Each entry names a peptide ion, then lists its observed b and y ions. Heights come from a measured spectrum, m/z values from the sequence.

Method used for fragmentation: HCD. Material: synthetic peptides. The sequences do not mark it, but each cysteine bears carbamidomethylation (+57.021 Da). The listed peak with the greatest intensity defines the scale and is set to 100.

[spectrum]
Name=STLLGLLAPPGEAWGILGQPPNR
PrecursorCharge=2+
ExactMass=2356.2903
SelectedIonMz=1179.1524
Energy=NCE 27
mass/charge & height & ion \\
175.119 & 3 & y1 \\
302.171 & 3 & b3 \\
415.255 & 2 & b4 \\
472.277 & 6 & b5 \\
483.267 & 35 & y4 \\
585.361 & 18 & b6 \\
668.347 & 6 & y6 \\
669.352 & 2 & y12++ \\
698.445 & 15 & b7 \\
769.482 & 21 & b8 \\
781.432 & 7 & y7 \\
794.915 & 69 & y15++ \\
830.434 & 4 & y16++ \\
866.535 & 3 & b9 \\
951.537 & 4 & y9 \\
1137.616 & 4 & y10 \\
1208.653 & 5 & y11 \\
1394.718 & 3 & y13 \\
1491.770 & 7 & y14 \\
1588.823 & 100 & y15 \\
1659.860 & 18 & y16 \\
1772.944 & 4 & y17 \\
1875.037 & 2 & b19 \\

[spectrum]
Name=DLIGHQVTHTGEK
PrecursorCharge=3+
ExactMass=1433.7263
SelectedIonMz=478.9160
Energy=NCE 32
mass/charge & height & ion \\
147.113 & 39 & y1 \\
167.092 & 9 & y3++ \\
229.118 & 49 & b2 \\
276.155 & 4 & y2 \\
286.145 & 4 & y5++ \\
333.177 & 10 & y3 \\
336.669 & 4 & y6++ \\
434.225 & 21 & y4 \\
450.233 & 4 & y8++ \\
501.262 & 4 & b9++ \\
518.762 & 53 & y9++ \\
536.283 & 9 & b5 \\
547.273 & 100 & y10++ \\
571.283 & 19 & y5 \\
580.296 & 10 & b11++ \\
603.815 & 100 & y11++ \\
672.331 & 24 & y6 \\
771.400 & 21 & y7 \\
899.458 & 24 & y8 \\

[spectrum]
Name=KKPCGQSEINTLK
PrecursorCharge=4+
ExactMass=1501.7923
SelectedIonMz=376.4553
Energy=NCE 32
mass/charge & height & ion \\
129.102 & 100 & b2++ \\
147.113 & 58 & y1 \\
257.197 & 7 & b2 \\
260.197 & 32 & y2 \\
286.155 & 9 & b5++ \\
350.184 & 6 & b6++ \\
359.211 & 16 & y6++ \\
361.245 & 27 & y3 \\
393.700 & 12 & b7++ \\
475.287 & 52 & y4 \\
514.281 & 3 & b4 \\
588.372 & 20 & y5 \\
699.361 & 7 & b6 \\
786.393 & 3 & b7 \\
915.435 & 3 & b8 \\

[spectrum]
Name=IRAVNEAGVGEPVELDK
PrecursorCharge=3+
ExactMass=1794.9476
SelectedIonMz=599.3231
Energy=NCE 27
mass/charge & height & ion \\
147.113 & 4 & y1 \\
262.140 & 7 & y2 \\
270.192 & 1 & b2 \\
277.674 & 1 & b5++ \\
342.195 & 10 & b6++ \\
350.697 & 29 & y6++ \\
375.224 & 7 & y3 \\
377.714 & 6 & b7++ \\
406.225 & 12 & b8++ \\
440.298 & 3 & b4 \\
455.759 & 5 & b9++ \\
484.270 & 3 & b10++ \\
493.264 & 4 & y9++ \\
504.266 & 9 & y4 \\
521.774 & 2 & y10++ \\
548.791 & 3 & b11++ \\
554.341 & 7 & b5 \\
557.293 & 3 & y11++ \\
597.317 & 2 & b12++ \\
603.335 & 4 & y5 \\
683.383 & 23 & b6 \\
700.388 & 77 & y6 \\
754.421 & 20 & b7 \\
811.442 & 98 & b8 \\
825.428 & 10 & b16++ \\
829.430 & 9 & y7 \\
886.452 & 100 & y8 \\
910.510 & 14 & b9 \\
967.532 & 7 & b10 \\
985.520 & 5 & y9 \\
1042.542 & 23 & y10 \\
1096.575 & 9 & b11 \\
1113.579 & 1 & y11 \\

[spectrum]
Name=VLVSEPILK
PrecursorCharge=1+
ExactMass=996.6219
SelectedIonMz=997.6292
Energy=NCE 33
mass/charge & height & ion \\
147.113 & 5 & y1 \\
213.160 & 33 & b2 \\
260.197 & 31 & y2 \\
312.228 & 11 & b3 \\
373.281 & 4 & y3 \\
399.260 & 6 & b4 \\
470.334 & 100 & y4 \\
528.303 & 7 & b5 \\
599.376 & 7 & y5 \\
625.356 & 6 & b6 \\
686.408 & 17 & y6 \\
738.440 & 3 & b7 \\
785.477 & 7 & y7 \\
851.524 & 2 & b8 \\
898.561 & 2 & y8 \\

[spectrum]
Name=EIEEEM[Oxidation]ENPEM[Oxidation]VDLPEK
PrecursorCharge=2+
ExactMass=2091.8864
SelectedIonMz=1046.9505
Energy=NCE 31
mass/charge & height & ion \\
147.113 & 8 & y1 \\
243.134 & 9 & b2 \\
276.155 & 5 & y2 \\
372.177 & 8 & b3 \\
373.208 & 100 & y3 \\
486.292 & 24 & y4 \\
501.219 & 5 & b4 \\
601.319 & 23 & y5 \\
630.262 & 6 & b5 \\
700.388 & 13 & y6 \\
777.297 & 5 & b6 \\
847.423 & 8 & y7 \\
976.466 & 2 & y8 \\
1020.383 & 6 & b8 \\
1073.518 & 51 & y9 \\
1187.561 & 15 & y10 \\
1316.604 & 9 & y11 \\
1463.639 & 5 & y12 \\

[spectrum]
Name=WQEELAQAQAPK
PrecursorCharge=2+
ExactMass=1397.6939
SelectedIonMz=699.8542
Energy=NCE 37
mass/charge & height & ion \\
147.113 & 16 & y1 \\
244.166 & 100 & y2 \\
315.145 & 33 & b2 \\
315.203 & 45 & y3 \\
443.261 & 16 & y4 \\
444.188 & 10 & b3 \\
514.298 & 32 & y5 \\
573.230 & 3 & b4 \\
642.357 & 16 & y6 \\
686.314 & 1 & b5 \\
713.394 & 31 & y7 \\
757.352 & 1 & b6 \\
826.478 & 14 & y8 \\
955.521 & 10 & y9 \\
1084.563 & 17 & y10 \\
1212.622 & 2 & y11 \\

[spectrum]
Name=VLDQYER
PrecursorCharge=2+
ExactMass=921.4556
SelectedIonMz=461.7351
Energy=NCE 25
mass/charge & height & ion \\
175.119 & 3 & y1 \\
213.160 & 19 & b2 \\
298.145 & 1 & y4++ \\
304.162 & 2 & y2 \\
328.187 & 3 & b3 \\
355.659 & 1 & y5++ \\
412.201 & 5 & y6++ \\
456.245 & 1 & b4 \\
467.225 & 7 & y3 \\
595.283 & 15 & y4 \\
619.309 & 1 & b5 \\
710.310 & 100 & y5 \\
823.394 & 25 & y6 \\

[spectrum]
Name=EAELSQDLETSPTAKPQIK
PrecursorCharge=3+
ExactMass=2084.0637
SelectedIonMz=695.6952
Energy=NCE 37
mass/charge & height & ion \\
147.113 & 10 & y1 \\
201.087 & 34 & b2 \\
260.197 & 13 & y2 \\
307.205 & 1 & y5++ \\
330.130 & 27 & b3 \\
388.255 & 4 & y3 \\
393.248 & 2 & y7++ \\
441.774 & 23 & y8++ \\
443.214 & 2 & b4 \\
485.308 & 100 & y4 \\
530.246 & 1 & b5 \\
535.814 & 4 & y10++ \\
600.335 & 4 & y11++ \\
613.403 & 13 & y5 \\
656.877 & 4 & y12++ \\
684.440 & 9 & y6 \\
714.391 & 4 & y13++ \\
773.331 & 2 & b7 \\
778.420 & 1 & y14++ \\
785.488 & 7 & y7 \\
821.936 & 4 & y15++ \\
878.478 & 1 & y16++ \\
882.541 & 43 & y8 \\
969.573 & 16 & y9 \\
1070.620 & 18 & y10 \\
1199.663 & 10 & y11 \\
1312.747 & 3 & y12 \\
1427.774 & 4 & y13 \\